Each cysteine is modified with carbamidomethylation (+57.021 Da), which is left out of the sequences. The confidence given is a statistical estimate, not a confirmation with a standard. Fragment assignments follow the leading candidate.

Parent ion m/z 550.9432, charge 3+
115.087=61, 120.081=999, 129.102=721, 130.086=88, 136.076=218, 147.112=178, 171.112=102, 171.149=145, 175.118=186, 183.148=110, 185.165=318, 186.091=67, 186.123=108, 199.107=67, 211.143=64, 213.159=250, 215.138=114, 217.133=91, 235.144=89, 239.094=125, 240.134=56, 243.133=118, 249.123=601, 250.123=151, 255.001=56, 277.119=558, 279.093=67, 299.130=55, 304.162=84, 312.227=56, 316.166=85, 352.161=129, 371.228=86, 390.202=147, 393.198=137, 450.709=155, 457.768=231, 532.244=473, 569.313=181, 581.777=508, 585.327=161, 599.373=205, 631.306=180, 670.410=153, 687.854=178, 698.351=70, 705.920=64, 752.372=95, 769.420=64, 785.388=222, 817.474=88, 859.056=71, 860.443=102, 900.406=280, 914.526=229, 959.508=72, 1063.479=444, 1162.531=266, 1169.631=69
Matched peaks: 175.118 is y(1) +R | 304.162 is y(2) +E | 569.313 is y(4) +HK | 698.351 is y(5) +E | 785.388 is y(6) +S | 393.198 is y(6)²⁺ | 900.406 is y(7) +D | 450.709 is y(7)²⁺ | 1063.479 is y(8) +Y | 532.244 is y(8)²⁺ | 1162.531 is y(9) +V | 581.777 is y(9)²⁺ | 631.306 is y(10)²⁺ +V | 687.854 is y(11)²⁺ +L | 752.372 is y(12)²⁺ +E | 277.119 is b(2) +FE | 390.202 is b(3) +L | 249.123 is a(2) | 185.165 is internal LV-CO | 213.159 is internal LV | 215.138 is internal EL-CO | 243.133 is internal EL | 312.227 is internal LVV | 120.081 is F immonium | 136.076 is Y immonium
Proposed peptide: FELVVYDSEHKER
Conf.: 0.99
Alternative assignments: nothing close
Elemental formula: C74H111N19O24 | Theoretical neutral mass: 1649.8049 Da | Cleavages seen: 11 of 12 | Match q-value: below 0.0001 | Protein: Intracellular proteinase inhibitor BsuPI (BATR1942_03180, A0ABM7DW39) | Location: 74-86 | Organism: Bacillus atrophaeus | Neutral mass: 1649.808 Da

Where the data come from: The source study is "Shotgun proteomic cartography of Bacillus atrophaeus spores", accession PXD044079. Species of origin: Bacillus atrophaeus ATCC 9372. The sample: strain: ATCC 9372; material: spores; extract: SDS-PAGE single band, trypsin digest. Digestion was done with trypsin. Acquired on Q Exactive HF.